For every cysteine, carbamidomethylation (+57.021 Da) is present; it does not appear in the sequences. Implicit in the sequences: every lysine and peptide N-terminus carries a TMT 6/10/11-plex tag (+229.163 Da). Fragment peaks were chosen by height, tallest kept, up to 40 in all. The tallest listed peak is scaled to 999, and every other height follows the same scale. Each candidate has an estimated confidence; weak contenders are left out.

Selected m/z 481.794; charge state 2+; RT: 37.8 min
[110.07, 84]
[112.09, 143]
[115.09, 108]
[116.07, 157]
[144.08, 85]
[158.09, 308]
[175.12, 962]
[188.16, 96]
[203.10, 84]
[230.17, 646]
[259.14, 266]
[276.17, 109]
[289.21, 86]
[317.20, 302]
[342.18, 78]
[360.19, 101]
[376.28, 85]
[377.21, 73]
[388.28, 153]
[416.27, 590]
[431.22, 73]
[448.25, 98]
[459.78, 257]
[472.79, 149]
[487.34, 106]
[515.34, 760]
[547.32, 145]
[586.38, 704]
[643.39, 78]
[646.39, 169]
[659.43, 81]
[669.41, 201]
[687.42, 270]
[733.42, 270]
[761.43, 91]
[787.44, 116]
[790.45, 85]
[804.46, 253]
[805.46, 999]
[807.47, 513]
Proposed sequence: SVVATTR 99%
Formula: C38[13C]4H76N11[15N]O13 | Calculated monoisotopic mass: 961.5759 Da | Explained intensity: 66% | Bond coverage: 6 of 6 | Taxon: Homo sapiens | Stretches of unproven order: none
Assigned peaks:
112.09 → imm(R-17)
158.09 → y1-17
175.12 → y1
203.10 → int TT
230.17 → intact tag
259.14 → y2-17
276.17 → y2
289.21 → a1
317.20 → b1
360.19 → y3-17
377.21 → y3
388.28 → a2
416.27 → b2
431.22 → y4-17
448.25 → y4
472.79 → precursor-18^2
487.34 → a3
515.34 → b3
547.32 → y5
586.38 → b4
646.39 → y6
659.43 → a5
669.41 → b5-18
687.42 → b5

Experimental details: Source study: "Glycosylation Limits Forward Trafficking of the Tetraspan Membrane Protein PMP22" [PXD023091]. The sample was prepared from Homo sapiens. The sample: strain: HEK293; material: cell lysate; treatment: anti-myc co-immunoprecipitation (PMP22 bait); extract: anti-myc immunoprecipitate; method: TMT 6-plex, MudPIT LC-MS/MS. Protease for the digest: trypsin. Precursor fragmentation: HCD.